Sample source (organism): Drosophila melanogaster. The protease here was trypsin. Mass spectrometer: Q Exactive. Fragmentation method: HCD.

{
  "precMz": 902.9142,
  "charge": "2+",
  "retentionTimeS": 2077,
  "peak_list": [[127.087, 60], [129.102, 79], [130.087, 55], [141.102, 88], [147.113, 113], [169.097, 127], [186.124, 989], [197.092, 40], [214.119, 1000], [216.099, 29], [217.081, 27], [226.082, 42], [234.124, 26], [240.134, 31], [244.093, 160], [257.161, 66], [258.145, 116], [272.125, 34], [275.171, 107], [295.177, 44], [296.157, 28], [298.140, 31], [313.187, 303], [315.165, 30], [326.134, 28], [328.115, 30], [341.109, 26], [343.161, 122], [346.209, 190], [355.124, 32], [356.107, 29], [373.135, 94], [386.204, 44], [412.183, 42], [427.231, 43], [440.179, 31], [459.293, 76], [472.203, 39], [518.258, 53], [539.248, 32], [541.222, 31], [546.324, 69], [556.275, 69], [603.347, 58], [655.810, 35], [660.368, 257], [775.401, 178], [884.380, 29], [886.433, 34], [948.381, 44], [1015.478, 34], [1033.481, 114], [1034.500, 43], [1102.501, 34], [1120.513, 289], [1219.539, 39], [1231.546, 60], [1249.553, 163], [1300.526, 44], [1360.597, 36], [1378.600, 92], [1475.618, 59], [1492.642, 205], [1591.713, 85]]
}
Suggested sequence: NVVNEESEEDGGSLAQK
Estimated confidence: 99%
Not ruled out: -
Molecular formula: C72H117N21O33
Monoisotopic mass: 1803.8123 Da
Precursor mass error: +0.9 ppm
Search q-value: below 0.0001
Protein: Kinesin heavy chain (Khc, P17210)
Ion assignments: y1-H2O (129.102); y1-NH3 (130.087); y1 (147.113); a2 (186.124); b2-NH3 (197.092); b2 (214.119); int. NE-CO (216.099); int. ES (217.081); int. NE-H2O (226.082); int. NE (244.093); y2-H2O (257.161); y2-NH3 (258.145); y2 (275.171); b3-H2O (295.177); b3-NH3 (296.157); b3 (313.187); int. GGSL (315.165); int. VNE (343.161); y3 (346.209); int. NEE-H2O (355.124); int. NEE (373.135); b4 (427.231); y4 (459.293); int. VNEE (472.203); b5-NH3 (539.248); y5 (546.324); b5 (556.275); y6 (603.347); y7 (660.368); y8 (775.401); y9-H2O (886.433); y10-H2O (1015.478); y10 (1033.481); y11-H2O (1102.501); y11 (1120.513); y12-H2O (1231.546); y12 (1249.553); y13-H2O (1360.597); y13 (1378.600); y14-NH3 (1475.618); y14 (1492.642); y15 (1591.713)